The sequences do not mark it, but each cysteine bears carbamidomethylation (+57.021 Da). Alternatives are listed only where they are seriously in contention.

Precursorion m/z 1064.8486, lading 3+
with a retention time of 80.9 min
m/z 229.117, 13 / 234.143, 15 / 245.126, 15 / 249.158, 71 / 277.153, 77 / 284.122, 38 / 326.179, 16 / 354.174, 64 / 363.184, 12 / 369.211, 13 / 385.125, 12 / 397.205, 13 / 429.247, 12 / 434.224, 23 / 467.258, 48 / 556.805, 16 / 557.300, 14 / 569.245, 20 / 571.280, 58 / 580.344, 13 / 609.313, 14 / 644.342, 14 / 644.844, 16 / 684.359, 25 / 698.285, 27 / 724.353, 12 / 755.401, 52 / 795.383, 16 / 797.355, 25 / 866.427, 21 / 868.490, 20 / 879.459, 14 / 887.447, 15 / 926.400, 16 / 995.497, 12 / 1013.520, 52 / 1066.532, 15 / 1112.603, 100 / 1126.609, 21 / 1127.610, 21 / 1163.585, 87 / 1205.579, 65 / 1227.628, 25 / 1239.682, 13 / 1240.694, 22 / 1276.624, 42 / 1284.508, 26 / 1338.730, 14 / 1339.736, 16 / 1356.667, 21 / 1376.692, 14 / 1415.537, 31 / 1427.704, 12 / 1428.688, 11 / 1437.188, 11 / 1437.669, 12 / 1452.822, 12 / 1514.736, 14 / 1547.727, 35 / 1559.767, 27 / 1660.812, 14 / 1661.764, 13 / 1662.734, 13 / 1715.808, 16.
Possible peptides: unidentified

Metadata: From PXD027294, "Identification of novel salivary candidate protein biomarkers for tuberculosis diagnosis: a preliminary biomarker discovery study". Source species: Homo sapiens. Experimental condition: material: saliva. The peptides come from proteins digested with trypsin. MS instrument: Q Exactive | fragmentation: HCD.